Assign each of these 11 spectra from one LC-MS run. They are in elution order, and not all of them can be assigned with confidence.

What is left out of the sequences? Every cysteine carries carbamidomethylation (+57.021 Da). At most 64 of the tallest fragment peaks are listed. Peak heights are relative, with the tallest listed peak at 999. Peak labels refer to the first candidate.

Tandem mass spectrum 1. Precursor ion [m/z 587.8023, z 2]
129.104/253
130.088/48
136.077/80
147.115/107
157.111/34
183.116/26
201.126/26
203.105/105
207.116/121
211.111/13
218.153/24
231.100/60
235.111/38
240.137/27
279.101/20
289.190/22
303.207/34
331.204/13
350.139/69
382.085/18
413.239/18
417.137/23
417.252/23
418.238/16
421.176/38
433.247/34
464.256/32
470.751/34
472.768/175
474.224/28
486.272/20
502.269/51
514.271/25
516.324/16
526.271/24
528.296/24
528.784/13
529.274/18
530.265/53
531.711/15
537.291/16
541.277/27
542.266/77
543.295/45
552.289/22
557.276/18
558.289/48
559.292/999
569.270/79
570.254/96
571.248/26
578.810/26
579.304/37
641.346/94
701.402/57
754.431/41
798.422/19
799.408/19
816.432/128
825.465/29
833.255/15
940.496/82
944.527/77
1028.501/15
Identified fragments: y1-H2O+ 157.111 | b2+ 203.105 | b3+ 350.139 | y7++ 413.239 | y3+ 417.252 | b4+ 421.176 | y6+ 754.431 | y7+ 825.465
Best hit: TTM[Oxidation]AHSLELR (fairly high)
PTMs: oxidation on M3 | Formula: C48H83N15O17S | Backbone bonds with an ion: 4 of 9 | Observed mass: 1173.590 Da

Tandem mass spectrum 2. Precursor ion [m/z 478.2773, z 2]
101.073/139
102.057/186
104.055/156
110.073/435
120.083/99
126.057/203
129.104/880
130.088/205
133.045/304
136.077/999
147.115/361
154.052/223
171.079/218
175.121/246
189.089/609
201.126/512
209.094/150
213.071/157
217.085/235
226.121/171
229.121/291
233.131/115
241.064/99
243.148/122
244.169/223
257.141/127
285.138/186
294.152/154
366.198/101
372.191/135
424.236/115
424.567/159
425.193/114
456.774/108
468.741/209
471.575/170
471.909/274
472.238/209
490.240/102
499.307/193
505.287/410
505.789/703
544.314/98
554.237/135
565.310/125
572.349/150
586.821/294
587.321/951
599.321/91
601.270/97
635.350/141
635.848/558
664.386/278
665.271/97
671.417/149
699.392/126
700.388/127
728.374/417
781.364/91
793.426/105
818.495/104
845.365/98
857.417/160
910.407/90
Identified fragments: H immonium 110.073 | F immonium 120.083 | y1-NH3+ 130.088 | y1+ 147.115 | a2+ 257.141 | b2+ 285.138 | b3-H2O+ 366.198 | y6+ 572.349 | y7+ 671.417
Best hit: HFVPAGTVK (fairly high)
PTMs: none | Formula: C45H70N12O11 | Backbone bonds with an ion: 3 of 8 | Observed mass: 954.540 Da

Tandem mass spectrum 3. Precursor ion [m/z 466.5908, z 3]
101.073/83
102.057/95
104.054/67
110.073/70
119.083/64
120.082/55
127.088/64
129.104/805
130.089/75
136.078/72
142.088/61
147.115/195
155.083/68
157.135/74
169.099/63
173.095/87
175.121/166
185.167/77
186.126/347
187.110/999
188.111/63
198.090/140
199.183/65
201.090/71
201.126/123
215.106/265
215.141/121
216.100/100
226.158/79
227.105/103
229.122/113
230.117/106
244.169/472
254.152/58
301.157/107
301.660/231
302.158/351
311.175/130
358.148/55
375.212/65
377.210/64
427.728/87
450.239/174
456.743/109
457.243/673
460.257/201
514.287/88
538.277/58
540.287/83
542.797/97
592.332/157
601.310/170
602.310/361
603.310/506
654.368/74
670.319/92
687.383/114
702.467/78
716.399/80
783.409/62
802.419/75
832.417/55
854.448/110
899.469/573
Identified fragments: y1+ 175.121 | a2+ 187.110 | a2+ iso1 188.111 | b2+ 215.106 | y8++ 450.239 | y4+ 460.257 | y9++ 514.287 | y10++ 542.797 | y11++ 592.332 | y6+ 687.383 | y7+ 802.419 | y8+ 899.469
Best hit: DVVGKPDNLGIDR (high)
PTMs: none | Formula: C59H100N18O21 | Backbone bonds with an ion: 8 of 12 | Observed mass: 1396.751 Da

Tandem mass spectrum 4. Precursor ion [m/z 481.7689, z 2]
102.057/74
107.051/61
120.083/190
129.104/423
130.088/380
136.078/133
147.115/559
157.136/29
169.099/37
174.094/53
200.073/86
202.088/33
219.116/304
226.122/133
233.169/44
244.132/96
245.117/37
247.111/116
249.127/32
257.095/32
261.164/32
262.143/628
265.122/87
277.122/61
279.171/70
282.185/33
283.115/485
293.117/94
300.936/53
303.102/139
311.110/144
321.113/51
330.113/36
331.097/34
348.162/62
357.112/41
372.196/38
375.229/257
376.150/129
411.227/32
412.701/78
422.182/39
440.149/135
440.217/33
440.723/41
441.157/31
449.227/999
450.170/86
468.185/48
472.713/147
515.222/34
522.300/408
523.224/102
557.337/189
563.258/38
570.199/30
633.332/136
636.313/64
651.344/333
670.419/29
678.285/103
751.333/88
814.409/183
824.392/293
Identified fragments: a1+ 102.057 | y1-H2O+ 129.104 | y1-NH3+ 130.088 | Y immonium 136.078 | y1+ 147.115 | a2+ 265.122 | y5++ 279.171 | b2+ 293.117 | y5+ 557.337 | y6+ 670.419
Best hit: EYLPAIEK (fairly high)
PTMs: none | Formula: C45H71N9O14 | Backbone bonds with an ion: 3 of 7 | Observed mass: 961.523 Da
Looks chimeric with: M[Oxidation]YEFLDK, 2+, precursor 481.23. Ions: y2+ 262.143 | b2+ 311.110 | y3+ 375.229 | y4+ 522.300 | y5+ 651.344 | y6+ 814.409

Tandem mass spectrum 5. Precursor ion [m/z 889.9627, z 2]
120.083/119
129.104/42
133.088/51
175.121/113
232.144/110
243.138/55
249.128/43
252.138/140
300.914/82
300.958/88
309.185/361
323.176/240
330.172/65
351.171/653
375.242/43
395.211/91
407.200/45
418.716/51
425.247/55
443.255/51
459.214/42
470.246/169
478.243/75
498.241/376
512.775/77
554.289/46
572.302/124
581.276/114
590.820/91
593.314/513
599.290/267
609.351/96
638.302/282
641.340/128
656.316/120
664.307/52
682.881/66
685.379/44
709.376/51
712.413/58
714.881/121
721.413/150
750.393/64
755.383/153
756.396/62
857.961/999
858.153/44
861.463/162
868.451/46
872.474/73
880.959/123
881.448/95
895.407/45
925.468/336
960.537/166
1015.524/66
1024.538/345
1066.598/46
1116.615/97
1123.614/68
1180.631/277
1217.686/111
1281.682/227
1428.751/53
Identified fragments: F immonium 120.083 | y1+ 175.121 | y2+ 232.144 | int. FT 249.128 | a3+ 252.138 | a4+ 323.176 | b4+ 351.171 | y3+ 395.211 | a5+ 470.246 | y4-H2O+ 478.243 | b5+ 498.241 | y9++ 512.775 | b6-H2O+ 581.276 | y11++ 590.820 | y5+ 593.314 | b6+ 599.290 | b7-H2O+ 638.302 | y12++ 641.340 | b7+ 656.316 | y13-CH4SO++ 682.881 | y13++ 714.881 | y6+ 721.413 | y14++ 750.393 | b8+ 755.383 | precursor-CH4SO++ 857.961 | y7+ 868.451 | precursor-H2O++ 880.959 | precursor-NH3++ 881.448 | y8+ 925.468 | y9-CH4SO+ 960.537 | y9+ 1024.538 | y10+ 1123.614 | y11+ 1180.631 | y12-CH4SO+ 1217.686 | y12+ 1281.682 | y13+ 1428.751
Best hit: [Gln->pyro-Glu]-QPAAFTGVVGM[Oxidation]KPTYGR (high)
PTMs: cyclisation to pyroglutamate on the N-terminus and oxidation on M11 | Formula: C80H123N21O23S | Backbone bonds with an ion: 13 of 16 | Observed mass: 1777.911 Da

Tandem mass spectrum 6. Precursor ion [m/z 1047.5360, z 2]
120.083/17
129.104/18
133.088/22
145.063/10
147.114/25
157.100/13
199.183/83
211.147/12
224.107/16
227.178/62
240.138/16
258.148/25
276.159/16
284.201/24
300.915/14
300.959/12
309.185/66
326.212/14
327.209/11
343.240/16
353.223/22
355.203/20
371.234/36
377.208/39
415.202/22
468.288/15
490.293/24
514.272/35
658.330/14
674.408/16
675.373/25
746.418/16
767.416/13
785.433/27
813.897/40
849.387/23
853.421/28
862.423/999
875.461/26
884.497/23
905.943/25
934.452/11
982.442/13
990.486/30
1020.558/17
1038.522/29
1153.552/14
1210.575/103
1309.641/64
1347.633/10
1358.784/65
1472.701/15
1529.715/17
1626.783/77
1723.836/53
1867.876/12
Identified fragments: y1-H2O+ 129.104 | int. GS 145.063 | y1+ 147.114 | int. VG 157.100 | a2+ 199.183 | b2+ 227.178 | y2-H2O+ 258.148 | y2+ 276.159 | b3+ 284.201 | a4+ 343.240 | b4-H2O+ 353.223 | int. IGSP 355.203 | b4+ 371.234 | y3+ 377.208 | int. PPGY 415.202 | b5+ 468.288 | y4+ 490.293 | int. PPGYV 514.272 | y6+ 675.373 | y7+ 746.418 | b8-H2O+ 767.416 | b8+ 785.433 | y15++ 813.897 | y16-H2O++ 853.421 | y16++ 862.423 | y8+ 875.461 | b9+ 884.497 | y17++ 905.943 | y18++ 934.452 | y9+ 990.486 | precursor-H2O++ 1038.522 | y10+ 1153.552 | y11+ 1210.575 | y12+ 1309.641 | y13+ 1472.701 | y15+ 1626.783 | y16+ 1723.836
Best hit: LIGSPPGYVGYDEAGQLTEK (high)
PTMs: none | Formula: C94H144N22O32 | Backbone bonds with an ion: 16 of 19 | Observed mass: 2093.057 Da

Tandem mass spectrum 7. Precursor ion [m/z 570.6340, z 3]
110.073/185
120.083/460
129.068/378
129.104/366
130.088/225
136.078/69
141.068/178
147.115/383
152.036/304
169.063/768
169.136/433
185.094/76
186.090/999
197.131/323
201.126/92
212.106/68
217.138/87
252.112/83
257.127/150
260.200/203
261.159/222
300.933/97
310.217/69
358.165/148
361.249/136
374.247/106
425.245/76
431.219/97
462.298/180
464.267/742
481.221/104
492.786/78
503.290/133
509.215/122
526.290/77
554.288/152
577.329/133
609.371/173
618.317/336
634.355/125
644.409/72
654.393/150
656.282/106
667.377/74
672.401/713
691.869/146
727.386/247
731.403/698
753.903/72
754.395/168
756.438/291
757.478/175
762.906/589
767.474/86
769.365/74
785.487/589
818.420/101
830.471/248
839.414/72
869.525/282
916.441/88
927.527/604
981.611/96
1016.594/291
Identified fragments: H immonium 110.073 | F immonium 120.083 | y1-H2O+ 129.104 | y1-NH3+ 130.088 | y1+ 147.115 | b2-NH3+ 169.063 | b2+ 186.090 | int. NH 252.112 | b3+ 257.127 | y2+ 260.200 | y3+ 361.249 | y4+ 462.298 | y9++ 577.329 | y5+ 609.371 | y10++ 634.355 | y11++ 691.869 | y12++ 727.386 | y13-H2O++ 753.903 | y13-NH3++ 754.395 | y6+ 756.438 | y13++ 762.906 | y14-NH3++ 818.420 | y7+ 869.525 | y8+ 1016.594
Best hit: GQAADNHFLFFTTLK (high)
PTMs: none | Formula: C80H116N20O22 | Backbone bonds with an ion: 13 of 14 | Observed mass: 1708.880 Da
Looks chimeric with: KLSLTEIPVIDEINK, 3+, precursor 571.34. Ions: y2+ 261.159 | y3+ 374.247 | y4+ 503.290 | y5+ 618.317 | b6+ 672.401 | y6+ 731.403 | b7+ 785.487 | y7+ 830.471 | y8+ 927.527 | b9+ 981.611

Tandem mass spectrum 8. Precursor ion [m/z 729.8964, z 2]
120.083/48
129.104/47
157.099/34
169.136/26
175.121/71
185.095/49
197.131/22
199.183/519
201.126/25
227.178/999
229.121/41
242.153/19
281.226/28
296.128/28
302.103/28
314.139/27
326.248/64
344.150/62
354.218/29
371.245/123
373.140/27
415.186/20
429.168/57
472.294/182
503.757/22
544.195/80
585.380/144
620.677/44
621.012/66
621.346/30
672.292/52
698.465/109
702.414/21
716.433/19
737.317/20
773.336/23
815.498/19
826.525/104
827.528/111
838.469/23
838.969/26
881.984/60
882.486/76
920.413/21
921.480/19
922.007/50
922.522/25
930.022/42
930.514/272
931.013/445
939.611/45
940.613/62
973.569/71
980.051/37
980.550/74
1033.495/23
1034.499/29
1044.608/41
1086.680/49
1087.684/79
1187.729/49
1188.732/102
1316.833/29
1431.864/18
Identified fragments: y1-H2O+ 129.104 | a2+ 201.126 | b2+ 229.121 | b3+ 344.150 | b4+ 415.186 | y6+ 702.414 | y7+ 815.498 | y9+ 973.569 | y10+ 1044.608
Best hit: LDDAAGTIEELLAK (fairly high)
PTMs: none | Formula: C63H107N15O24 | Backbone bonds with an ion: 6 of 13 | Observed mass: 1457.778 Da

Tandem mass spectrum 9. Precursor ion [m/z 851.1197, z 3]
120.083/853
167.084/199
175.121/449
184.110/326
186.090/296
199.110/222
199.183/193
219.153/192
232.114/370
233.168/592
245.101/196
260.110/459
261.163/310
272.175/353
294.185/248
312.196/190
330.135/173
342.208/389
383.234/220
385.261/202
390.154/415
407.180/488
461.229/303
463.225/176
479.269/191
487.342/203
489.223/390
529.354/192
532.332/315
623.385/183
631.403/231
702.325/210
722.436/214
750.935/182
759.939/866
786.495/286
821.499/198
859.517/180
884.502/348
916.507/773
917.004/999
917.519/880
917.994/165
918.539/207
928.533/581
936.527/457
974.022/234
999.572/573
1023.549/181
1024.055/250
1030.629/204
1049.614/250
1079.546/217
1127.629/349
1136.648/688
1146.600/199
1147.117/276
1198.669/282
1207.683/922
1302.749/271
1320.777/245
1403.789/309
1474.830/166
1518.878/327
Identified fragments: F immonium 120.083 | y1+ 175.121 | a2+ 232.114 | b2+ 260.110 | b3-NH3+ 390.154 | b3+ 407.180 | y4+ 487.342 | b4-NH3+ 489.223 | y7+ 786.495 | y18-CH4SO++ 884.502 | y18++ 916.507 | y18++ iso1 917.004 | y19++ 974.022 | y20++ 1023.549 | y20++ iso1 1024.055 | y9+ 1030.629 | y13+ 1302.749 | y14+ 1403.789 | y15+ 1474.830
Best hit: QMFVVDPM[Oxidation]LATGGSAIMAIDALKR (fairly high)
PTMs: oxidation on M8 | Formula: C111H187N29O33S3 | Backbone bonds with an ion: 12 of 23 | Observed mass: 2550.337 Da
Looks chimeric with: LLDYAQAGDNIGALLR, 2+, precursor 851.98. Ions: b3+ 342.208 | y5+ 529.354 | y9+ 928.533 | y10+ 999.572 | y11+ 1127.629 | y12+ 1198.669

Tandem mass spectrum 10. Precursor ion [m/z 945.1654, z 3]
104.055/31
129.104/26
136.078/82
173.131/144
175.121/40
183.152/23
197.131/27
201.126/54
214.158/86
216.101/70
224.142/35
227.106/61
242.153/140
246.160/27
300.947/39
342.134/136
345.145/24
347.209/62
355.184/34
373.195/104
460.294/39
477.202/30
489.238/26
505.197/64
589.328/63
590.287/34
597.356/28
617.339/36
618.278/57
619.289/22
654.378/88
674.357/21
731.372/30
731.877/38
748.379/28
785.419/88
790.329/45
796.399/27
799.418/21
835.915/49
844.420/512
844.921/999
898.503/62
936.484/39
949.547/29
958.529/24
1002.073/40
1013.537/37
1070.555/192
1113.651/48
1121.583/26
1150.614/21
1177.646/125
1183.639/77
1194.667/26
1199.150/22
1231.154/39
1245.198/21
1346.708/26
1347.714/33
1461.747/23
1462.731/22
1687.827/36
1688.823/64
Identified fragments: M immonium 104.055 | y1-H2O+ 129.104 | Y immonium 136.078 | a2+ 214.158 | b2-H2O+ 224.142 | b2+ 242.153 | b3-H2O+ 355.184 | b3+ 373.195 | y11++ 589.328 | y9+ 949.547 | y11-CH4SO+ 1113.651 | y11+ 1177.646 | y21-CH4SO++ 1199.150 | y21++ 1231.154
Best hit: QLMPIYDKPMIYYPMSTLM[Oxidation]LAGIK (low)
Observed mass: 2832.474 Da

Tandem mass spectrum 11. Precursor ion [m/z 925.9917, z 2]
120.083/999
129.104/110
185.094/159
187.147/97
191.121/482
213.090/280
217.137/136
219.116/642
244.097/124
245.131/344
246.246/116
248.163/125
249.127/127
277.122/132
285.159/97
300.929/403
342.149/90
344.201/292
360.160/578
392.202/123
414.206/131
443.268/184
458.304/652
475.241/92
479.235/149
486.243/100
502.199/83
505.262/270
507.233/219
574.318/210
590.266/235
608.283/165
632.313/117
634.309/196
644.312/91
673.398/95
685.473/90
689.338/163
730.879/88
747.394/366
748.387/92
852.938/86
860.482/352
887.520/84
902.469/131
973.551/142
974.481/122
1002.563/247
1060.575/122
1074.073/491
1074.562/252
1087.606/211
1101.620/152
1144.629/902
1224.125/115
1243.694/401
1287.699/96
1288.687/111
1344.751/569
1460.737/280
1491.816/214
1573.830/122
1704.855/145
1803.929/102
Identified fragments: F immonium 120.083 | a2+ 185.094 | b2+ 213.090 | int. PF-CO 217.137 | int. PF 245.131 | int. FT 249.127 | int. GNL 285.159 | b3-H2O+ 342.149 | b3+ 360.160 | int. PFF 392.202 | a4+ 479.235 | y4+ 505.262 | b4+ 507.233 | b5-H2O+ 590.266 | b5+ 608.283 | y5+ 634.309 | b6-H2O+ 689.338 | y6+ 747.394 | y7+ 860.482 | y8+ 973.551 | b9-NH3+ 974.481 | y9+ 1087.606 | y10+ 1144.629 | y11+ 1243.694 | y12+ 1344.751 | y13+ 1491.816
Best hit: DPFFTVGNLIIEGCLR (high)
PTMs: only the fixed ones | Formula: C84H131N21O24S | Backbone bonds with an ion: 11 of 15 | Observed mass: 1849.969 Da
Looks chimeric with: AFIGNEPFVVMLGDDIMEDKVPLTK, 3+, precursor 926.82. Ions: b2+ 219.116 | y2+ 248.163 | y4+ 458.304 | b6+ 632.313 | y6+ 685.473 | y14+ 1573.830

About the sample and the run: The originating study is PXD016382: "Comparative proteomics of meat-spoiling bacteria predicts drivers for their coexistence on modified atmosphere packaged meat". Sample details: material: bacterial cells; medium: meat simulation medium; time: exponential growth phase. The protease used was trypsin. MS instrument: Q Exactive HF-X | fragmentation: HCD.